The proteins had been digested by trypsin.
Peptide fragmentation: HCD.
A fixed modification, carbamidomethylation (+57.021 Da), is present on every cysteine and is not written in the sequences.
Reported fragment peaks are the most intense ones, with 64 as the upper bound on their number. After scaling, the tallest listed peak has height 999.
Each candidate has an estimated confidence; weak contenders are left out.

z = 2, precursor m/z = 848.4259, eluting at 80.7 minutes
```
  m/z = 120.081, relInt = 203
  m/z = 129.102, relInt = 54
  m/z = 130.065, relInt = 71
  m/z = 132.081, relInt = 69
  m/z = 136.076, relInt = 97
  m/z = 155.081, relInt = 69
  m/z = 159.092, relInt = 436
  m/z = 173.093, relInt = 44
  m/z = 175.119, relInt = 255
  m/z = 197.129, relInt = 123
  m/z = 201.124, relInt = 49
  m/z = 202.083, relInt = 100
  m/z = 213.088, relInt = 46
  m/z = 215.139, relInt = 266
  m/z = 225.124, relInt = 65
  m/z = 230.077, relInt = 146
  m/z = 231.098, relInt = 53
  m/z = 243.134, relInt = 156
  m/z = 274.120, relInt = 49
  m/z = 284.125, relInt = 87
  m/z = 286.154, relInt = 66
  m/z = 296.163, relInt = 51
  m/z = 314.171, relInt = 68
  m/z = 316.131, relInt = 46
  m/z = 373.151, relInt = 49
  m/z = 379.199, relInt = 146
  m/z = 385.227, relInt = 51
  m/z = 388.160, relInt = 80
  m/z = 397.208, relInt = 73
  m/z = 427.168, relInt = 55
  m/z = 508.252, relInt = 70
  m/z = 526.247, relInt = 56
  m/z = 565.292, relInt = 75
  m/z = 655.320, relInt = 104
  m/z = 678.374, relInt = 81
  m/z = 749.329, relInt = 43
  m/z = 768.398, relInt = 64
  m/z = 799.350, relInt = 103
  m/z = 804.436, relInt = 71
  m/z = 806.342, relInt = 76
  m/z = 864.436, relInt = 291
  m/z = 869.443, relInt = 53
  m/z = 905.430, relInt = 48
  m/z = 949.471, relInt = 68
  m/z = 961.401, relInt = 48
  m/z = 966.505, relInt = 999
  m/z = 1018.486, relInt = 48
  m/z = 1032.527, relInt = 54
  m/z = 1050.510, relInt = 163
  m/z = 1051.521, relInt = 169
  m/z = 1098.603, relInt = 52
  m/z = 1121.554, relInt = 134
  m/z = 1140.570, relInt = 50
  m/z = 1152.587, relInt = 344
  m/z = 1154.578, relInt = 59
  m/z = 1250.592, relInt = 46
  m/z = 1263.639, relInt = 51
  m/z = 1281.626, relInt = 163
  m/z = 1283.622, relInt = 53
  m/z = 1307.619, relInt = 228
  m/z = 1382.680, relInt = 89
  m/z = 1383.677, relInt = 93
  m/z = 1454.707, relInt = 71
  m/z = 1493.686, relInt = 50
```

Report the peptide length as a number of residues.
Length: 14 residues.

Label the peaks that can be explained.
120.08 → F immonium
155.08 → int. AT-H2O
159.09 → W immonium
173.09 → int. AT
175.12 → y1
213.09 → int. TE-H2O
215.14 → a2
225.12 → b2-H2O
231.10 → int. TE
243.13 → b2
296.16 → b3-H2O
314.17 → b3
316.13 → int. EW
397.21 → b4-H2O
508.25 → y4
526.25 → b5-H2O
655.32 → y5
768.40 → y6
949.47 → y8-NH3
966.51 → y8
1152.59 → y9
1281.63 → y10
1382.68 → y11
1383.68 → y11+i

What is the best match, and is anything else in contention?
ELATEWPTLFAFDR
Conf.: 99%
Likely co-fragmented peptide: NSWGEAWGELGWFR (2+), giving b2 202.08, b3 388.16, y4 565.29, y5 678.37, y7 864.44, y8 1050.51, y9 1121.55, y10 1250.59, y11 1307.62